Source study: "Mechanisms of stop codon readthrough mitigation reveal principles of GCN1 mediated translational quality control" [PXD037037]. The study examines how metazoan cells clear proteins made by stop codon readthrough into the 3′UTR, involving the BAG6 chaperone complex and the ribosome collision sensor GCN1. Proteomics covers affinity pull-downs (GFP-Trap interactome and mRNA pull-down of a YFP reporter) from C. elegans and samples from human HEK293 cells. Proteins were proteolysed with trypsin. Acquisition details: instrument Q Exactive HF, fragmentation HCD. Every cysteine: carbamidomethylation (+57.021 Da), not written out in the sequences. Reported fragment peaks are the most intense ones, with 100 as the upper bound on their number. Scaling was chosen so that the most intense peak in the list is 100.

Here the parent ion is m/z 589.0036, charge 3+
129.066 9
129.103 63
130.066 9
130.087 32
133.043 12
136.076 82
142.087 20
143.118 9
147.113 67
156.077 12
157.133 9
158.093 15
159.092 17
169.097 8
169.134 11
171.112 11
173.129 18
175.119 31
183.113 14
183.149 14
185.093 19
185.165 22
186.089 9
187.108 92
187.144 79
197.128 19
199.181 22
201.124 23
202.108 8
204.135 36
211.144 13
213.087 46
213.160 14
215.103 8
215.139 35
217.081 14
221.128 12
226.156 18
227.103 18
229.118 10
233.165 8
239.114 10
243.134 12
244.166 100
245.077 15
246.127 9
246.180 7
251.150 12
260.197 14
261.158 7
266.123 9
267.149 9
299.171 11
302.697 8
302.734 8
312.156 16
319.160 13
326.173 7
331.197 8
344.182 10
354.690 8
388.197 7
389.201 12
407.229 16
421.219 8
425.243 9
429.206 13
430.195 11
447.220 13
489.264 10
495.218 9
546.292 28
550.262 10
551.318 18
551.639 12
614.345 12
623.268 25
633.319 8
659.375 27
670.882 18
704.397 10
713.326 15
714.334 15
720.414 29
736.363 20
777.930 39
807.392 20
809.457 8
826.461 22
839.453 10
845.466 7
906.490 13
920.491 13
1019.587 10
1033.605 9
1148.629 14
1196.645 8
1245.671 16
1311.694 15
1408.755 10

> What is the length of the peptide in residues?
15 residues long.

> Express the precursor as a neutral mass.
The expression (m/z − 1.00728) × 3 evaluates to 1763.989 Da.

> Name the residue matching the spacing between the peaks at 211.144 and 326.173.
Taking the difference yields 115.029, in agreement with aspartate (D), residue mass 115.027.

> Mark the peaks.
y1-H2O at 129.103, y1-NH3 at 130.087, imm. Y at 136.076, y1 at 147.113, a2 at 183.149, b2 at 211.144, y2-H2O at 226.156, y2 at 244.166, internal-PDV at 312.156, b3 at 326.173, y3 at 407.229, b4 at 425.243, y10++ at 614.345, y5 at 633.319, y11++ at 670.882, y12++ at 720.414, y13++ at 777.930, y14++ at 826.461, b9 at 1019.587

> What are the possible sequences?
1) IPDVLIRPDLPEYPK (prob. 99%)

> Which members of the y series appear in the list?
y1, y2, y3, y5, y10, y11, y12, y13 and y14.

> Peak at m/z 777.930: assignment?
m/z 777.930 = y13++; the last 13 residues (DVLIRPDLPEYPK), charge 2+.